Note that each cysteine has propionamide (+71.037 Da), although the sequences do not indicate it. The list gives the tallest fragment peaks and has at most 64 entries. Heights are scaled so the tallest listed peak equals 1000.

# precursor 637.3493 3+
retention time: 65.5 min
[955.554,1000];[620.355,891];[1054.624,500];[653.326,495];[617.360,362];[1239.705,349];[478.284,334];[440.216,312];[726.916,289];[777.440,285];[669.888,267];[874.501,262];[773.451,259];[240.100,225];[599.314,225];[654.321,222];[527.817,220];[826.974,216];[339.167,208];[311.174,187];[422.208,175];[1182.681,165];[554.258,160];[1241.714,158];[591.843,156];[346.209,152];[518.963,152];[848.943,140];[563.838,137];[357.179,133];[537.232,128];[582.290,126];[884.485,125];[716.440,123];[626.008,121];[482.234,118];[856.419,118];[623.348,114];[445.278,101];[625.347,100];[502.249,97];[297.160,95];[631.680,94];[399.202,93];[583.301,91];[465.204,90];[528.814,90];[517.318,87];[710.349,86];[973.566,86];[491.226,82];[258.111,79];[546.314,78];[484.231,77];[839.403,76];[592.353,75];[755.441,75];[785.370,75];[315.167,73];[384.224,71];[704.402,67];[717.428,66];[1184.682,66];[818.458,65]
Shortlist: unknown

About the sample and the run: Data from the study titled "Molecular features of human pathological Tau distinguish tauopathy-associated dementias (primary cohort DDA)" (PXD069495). The sample analysed here came from Homo sapiens. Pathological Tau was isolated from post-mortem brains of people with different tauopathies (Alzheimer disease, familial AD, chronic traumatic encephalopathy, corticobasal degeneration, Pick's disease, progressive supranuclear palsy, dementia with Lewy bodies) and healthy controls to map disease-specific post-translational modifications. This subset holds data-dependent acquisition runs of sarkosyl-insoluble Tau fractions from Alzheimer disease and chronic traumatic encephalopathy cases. Conditions of this sample: material: cerebral cortex; clinical group: chronic traumatic encephalopathy; extract: sarkosyl-insoluble fraction. Digestion of the proteins employed trypsin. Instrument used: timsTOF Pro.